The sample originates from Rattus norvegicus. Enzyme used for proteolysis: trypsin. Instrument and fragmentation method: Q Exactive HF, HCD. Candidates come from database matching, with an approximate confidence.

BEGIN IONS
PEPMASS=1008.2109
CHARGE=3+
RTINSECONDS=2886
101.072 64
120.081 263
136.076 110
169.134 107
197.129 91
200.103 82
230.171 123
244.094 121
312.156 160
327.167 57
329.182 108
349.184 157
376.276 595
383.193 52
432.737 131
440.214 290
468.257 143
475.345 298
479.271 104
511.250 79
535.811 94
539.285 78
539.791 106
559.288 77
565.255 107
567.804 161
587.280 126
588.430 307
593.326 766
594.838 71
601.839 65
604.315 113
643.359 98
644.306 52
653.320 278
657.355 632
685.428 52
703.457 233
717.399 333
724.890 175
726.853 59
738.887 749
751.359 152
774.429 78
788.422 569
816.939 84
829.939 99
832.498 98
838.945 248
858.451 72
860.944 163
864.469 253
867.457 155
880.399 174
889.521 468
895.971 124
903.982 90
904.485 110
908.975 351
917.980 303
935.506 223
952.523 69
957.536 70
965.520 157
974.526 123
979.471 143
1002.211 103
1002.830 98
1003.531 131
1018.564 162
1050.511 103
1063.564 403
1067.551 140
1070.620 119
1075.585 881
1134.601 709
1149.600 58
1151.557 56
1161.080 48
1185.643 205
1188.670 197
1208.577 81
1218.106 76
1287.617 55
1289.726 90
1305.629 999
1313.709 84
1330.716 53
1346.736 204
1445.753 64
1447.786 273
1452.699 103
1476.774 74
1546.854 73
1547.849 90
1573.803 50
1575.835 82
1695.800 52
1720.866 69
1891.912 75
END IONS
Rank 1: (+229.16)-RAEVSNAIDQYVTGTIGEGEDLVK(+229.16)
Conf.: confident, 99%
Alternative assignments: -
Mods: a TMT 6/10/11-plex tag on the N-terminus and a TMT 6/10/11-plex tag on K24
Theoretical neutral mass: 3021.6024 Da
Intensity explained: 54%
Cleavages seen: 17 of 23
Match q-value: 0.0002
Protein match: Bifunctional purine biosynthesis protein ATIC (Atic, O35567)
Position in protein: 484-507
Precursor neutral mass: 3021.611 Da
Stretches of unproven order: R1-A7
Peak annotations: 101.072 = immonium Q; 136.076 = immonium Y; 230.171 = cleaved tag; 244.094 = int DQ; 329.182 = int GTIG; 376.276 = y1; 475.345 = y2; 479.271 = b7^2; 535.811 = b8^2; 588.430 = y3; 593.326 = b9^2; 594.838 = y9^2; 657.355 = b10^2; 703.457 = y4; 738.887 = b11^2; 788.422 = b12^2; 829.939 = b13-H2O^2; 832.498 = y5; 838.945 = b13^2; 858.451 = b14-H2O^2; 867.457 = b14^2; 889.521 = y6; 908.975 = b15-H2O^2; 917.980 = b15^2; 957.536 = b7; 965.520 = b16-H2O^2; 974.526 = b16^2; 1002.211 = parent-H2O^3; 1018.564 = y7; 1067.551 = b18^2; 1070.620 = b8; 1075.585 = y8; 1185.643 = b9; 1188.670 = y9; 1218.106 = b21^2; 1289.726 = y10; 1313.709 = b10; 1346.736 = y11; 1447.786 = y12; 1476.774 = b11; 1546.854 = y13; 1547.849 = a12; 1575.835 = b12
Further peaks fit a co-eluting peptide: (+229.16)-TSGELFAQAPVDQFPGTAVESVTDSSR, charge 3, m/z 1009.17; its peaks: 349.184 = y3; 565.255 = y5; 604.315 = b4; 717.399 = b5; 751.359 = y7; 864.469 = b6; 880.399 = y8; 935.506 = b7; 979.471 = y9; 1050.511 = y10; 1063.564 = b8; 1134.601 = b9; 1151.557 = y11; 1208.577 = y12; 1305.629 = y13; 1330.716 = b11; 1445.753 = b12; 1452.699 = y14; 1573.803 = b13; 1891.912 = y18